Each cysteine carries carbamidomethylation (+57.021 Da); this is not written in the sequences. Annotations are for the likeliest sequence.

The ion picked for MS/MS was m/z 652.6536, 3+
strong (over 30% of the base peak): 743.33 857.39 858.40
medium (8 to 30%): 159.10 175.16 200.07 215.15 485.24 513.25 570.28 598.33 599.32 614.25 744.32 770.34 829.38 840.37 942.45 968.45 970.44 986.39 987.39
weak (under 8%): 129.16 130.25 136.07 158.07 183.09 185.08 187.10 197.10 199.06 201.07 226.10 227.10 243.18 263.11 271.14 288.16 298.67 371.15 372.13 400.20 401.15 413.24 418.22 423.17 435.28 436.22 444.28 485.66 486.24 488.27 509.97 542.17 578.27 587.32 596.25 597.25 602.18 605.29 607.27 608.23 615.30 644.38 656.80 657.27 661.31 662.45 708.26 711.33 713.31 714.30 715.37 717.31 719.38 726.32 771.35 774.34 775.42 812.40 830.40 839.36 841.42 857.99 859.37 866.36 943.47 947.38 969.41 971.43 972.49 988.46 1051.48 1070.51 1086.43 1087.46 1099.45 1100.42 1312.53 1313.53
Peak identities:
* 129.16 = a(1)
* 136.07 = imm Y
* 158.07 = y(1)-17
* 175.16 = y(1)
* 271.14 = y(2)-17
* 288.16 = y(2)
* 400.20 = b(3)
* 418.22 = y(3)-17
* 435.28 = y(3)
* 513.25 = b(4)
* 596.25 = b(5)-18
* 598.33 = y(4)
* 599.32 = y(4)+i
* 607.27 = y(10)^2
* 614.25 = b(5)
* 615.30 = b(5)+i
* 713.31 = y(5)
* 714.30 = y(5)+i
* 726.32 = b(6)-17
* 743.33 = b(6)
* 744.32 = b(6)+i
* 770.34 = y(6)
* 771.35 = y(6)+i
* 829.38 = a(7)
* 840.37 = b(7)-17 or y(7)-17
* 857.39 = y(7) or b(7)
* 942.45 = a(8)
* 968.45 = y(8)-18
* 970.44 = b(8)
* 986.39 = y(8)
* 987.39 = y(8)+i
Likeliest peptide: RENITENLESGDYFIR (high)
Formula: C84H130N24O30
Theoretical neutral mass: 1954.9385 Da
Precursor mass error: +0.3 ppm
Explained intensity: 52%
Bond coverage: 11 of 15
Order not fixed by the main ion series: R1-N3, N7-L8, E9-S10

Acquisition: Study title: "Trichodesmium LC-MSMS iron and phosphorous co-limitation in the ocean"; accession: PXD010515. Sampled organism(s): Trichodesmium erythraeum IMS101. Sample details: strain: IMS101. Digestion protease: trypsin. The measurements were made on Orbitrap Fusion. Expect fragment mass errors of up to 0.5 m/z.